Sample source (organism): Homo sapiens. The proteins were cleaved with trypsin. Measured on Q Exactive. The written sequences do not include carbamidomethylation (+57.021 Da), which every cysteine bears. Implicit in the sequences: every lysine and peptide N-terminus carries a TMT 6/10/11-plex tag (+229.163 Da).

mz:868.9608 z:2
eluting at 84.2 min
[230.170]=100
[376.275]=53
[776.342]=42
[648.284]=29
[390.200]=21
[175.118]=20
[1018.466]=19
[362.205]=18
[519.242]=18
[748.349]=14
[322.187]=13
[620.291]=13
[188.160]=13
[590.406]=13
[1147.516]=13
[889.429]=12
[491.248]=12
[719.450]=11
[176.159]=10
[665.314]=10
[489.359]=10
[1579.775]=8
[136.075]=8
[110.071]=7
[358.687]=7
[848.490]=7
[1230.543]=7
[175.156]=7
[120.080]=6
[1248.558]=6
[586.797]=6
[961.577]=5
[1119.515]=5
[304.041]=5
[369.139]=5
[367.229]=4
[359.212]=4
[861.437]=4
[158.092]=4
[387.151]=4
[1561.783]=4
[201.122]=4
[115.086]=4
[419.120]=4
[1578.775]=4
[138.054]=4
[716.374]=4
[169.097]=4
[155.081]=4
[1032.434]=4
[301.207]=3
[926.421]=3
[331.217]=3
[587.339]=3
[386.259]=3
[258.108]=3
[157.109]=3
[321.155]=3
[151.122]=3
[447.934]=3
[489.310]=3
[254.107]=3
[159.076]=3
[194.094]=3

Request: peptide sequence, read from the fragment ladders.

Precursor record: m/z 868.9608 | charge 2+ | neutral mass 1735.907 Da.

Here is the y series, read from the C-terminus and starting from water plus a proton (19.018):
y1 376.275: +357.257 = K(+229.16)
y2 489.359: +113.084 = L/I
y3 590.406: +101.047 = T
y4 719.450: +129.044 = E
y5 848.490: +129.040 = E
y6 961.577: +113.087 = L/I
Subtract the last y ion from the whole peptide (MH+): 775.34 = a gap of unknown composition

b series, N-terminal residue first, counted from a proton (1.007):
b1 390.200: +389.193 = C(+57.02) with the terminal +229.16
b2 519.242: +129.042 = E
b3 648.284: +129.042 = E
b4 776.342: +128.058 = Q
b5 889.429: +113.087 = L/I
b6 1018.466: +129.037 = E
b7 1147.516: +129.050 = E
b8 1248.558: +101.042 = T
MH+ - H2O - last b ion: 470.35 = tentatively K(+229.16) + L/I, order unknown

The sequence assigned to this spectrum is CEEQLEETIK, and its computed mass is 1735.907 Da. Telling L from I takes more than these masses.

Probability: 0.99
What each peak is:
y(1): 376.28
y(2): 489.36
y(3): 590.41
y(4): 719.45
y(5): 848.49
y(6): 961.58
b(1): 390.20
b(2): 519.24
b(3): 648.28
b(4): 776.34
b(5): 889.43
b(6): 1018.47
b(7): 1147.52
b(8): 1248.56
b(8)-18: 1230.54
a(1): 362.21
a(2): 491.25
a(3): 620.29
a(4): 748.35
a(5): 861.44
a(7): 1119.52
int(EQ): 258.11
int(EEQ-18): 369.14
int(EEQ): 387.15
whole tag: 230.17